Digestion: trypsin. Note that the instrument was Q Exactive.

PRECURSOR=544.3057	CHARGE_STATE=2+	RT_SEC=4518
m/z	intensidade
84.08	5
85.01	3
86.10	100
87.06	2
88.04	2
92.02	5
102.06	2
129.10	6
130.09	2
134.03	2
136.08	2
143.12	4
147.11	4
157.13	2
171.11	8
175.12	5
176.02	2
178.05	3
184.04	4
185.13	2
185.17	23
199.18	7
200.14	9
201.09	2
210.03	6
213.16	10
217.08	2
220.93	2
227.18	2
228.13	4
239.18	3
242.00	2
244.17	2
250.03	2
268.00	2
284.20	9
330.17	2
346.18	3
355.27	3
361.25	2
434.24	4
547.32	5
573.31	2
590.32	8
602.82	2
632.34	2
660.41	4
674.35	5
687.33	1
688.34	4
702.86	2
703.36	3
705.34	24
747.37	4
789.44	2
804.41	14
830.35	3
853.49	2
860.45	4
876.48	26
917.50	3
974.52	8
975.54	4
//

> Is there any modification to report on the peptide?
Negative.

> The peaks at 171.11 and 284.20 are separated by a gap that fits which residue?
The distance between the peaks is 113.09, which fits the residue mass of leucine or isoleucine (L/I), 113.08.

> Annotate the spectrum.
147.11 is y1, 361.25 is y3, 590.32 is y6, 705.34 is y7, 804.41 is y8, 917.50 is y9, 974.52 is y10, 171.11 is b2, 284.20 is b3, 129.10 is y1-H2O, 130.09 is y1-NH3, 687.33 is y7-H2O, 143.12 is a2, 217.08 is internal DT, 330.17 is internal DTL, 84.08 is immonium K-NH3, 86.10 is immonium L/I, 88.04 is immonium D

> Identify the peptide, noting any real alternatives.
{"LGLVDGGDTLK": "firm"}
Probably mixed in: IVSELISATR (2+), giving 175.12 is y1, 213.16 is b2, 434.24 is y4, 547.32 is y5, 660.41 is y6, 789.44 is y7, 876.48 is y8, 975.54 is y9